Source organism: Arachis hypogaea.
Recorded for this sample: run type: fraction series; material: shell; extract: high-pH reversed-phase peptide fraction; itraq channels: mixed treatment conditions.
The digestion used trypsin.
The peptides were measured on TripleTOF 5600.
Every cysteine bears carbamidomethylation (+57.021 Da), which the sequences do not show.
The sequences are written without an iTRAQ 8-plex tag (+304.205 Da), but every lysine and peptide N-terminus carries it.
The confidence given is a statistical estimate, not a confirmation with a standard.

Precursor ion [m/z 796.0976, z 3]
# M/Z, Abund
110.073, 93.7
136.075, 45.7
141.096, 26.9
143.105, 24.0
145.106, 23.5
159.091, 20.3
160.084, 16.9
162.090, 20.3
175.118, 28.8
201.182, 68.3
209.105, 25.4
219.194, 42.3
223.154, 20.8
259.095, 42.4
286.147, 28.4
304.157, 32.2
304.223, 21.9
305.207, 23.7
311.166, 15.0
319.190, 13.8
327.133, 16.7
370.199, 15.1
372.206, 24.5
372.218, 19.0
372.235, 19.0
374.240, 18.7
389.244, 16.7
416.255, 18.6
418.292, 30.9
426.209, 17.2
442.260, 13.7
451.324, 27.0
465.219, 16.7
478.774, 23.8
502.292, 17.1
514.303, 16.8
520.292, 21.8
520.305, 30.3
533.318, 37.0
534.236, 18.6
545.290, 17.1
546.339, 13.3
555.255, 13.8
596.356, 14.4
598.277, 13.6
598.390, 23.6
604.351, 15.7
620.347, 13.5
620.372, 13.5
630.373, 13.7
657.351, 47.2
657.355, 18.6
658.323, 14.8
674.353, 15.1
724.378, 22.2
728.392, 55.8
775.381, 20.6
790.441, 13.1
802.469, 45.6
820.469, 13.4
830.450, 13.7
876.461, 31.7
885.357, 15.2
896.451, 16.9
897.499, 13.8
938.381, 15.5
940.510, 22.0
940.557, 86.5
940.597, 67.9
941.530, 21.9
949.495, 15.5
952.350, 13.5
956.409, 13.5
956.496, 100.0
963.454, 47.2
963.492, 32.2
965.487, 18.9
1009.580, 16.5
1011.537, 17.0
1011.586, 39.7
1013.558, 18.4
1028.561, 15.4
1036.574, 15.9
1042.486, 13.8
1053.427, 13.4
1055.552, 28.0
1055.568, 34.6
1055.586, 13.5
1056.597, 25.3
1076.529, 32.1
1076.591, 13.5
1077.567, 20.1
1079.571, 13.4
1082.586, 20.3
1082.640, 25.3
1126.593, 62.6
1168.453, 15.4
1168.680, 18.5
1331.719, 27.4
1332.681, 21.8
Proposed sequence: SQHALDVAALLSTTEELQR (0.99)
Modified residues: only the fixed ones; Chemical formula: C95[13C]7H172N29[15N]O35; Intensity explained: 20%; Bond coverage: 10 of 18; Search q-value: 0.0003; Order not shown by the fragments: S1-Q2, L5-D6, A8-L11, S12-T13, L17-Q18
Interpreted peaks:
* 175.118 = y1
* 416.255 = y3
* 674.353 = y5
* 775.381 = y6
* 963.492 = y8
* 1331.719 = y12
* 520.305 = b2
* 657.355 = b3
* 728.392 = b4
* 956.496 = b6
* 1055.586 = b7
* 286.147 = y2-NH3
* 502.292 = b2-H2O
* 790.441 = precursor-NH3^3
* 110.073 = imm. H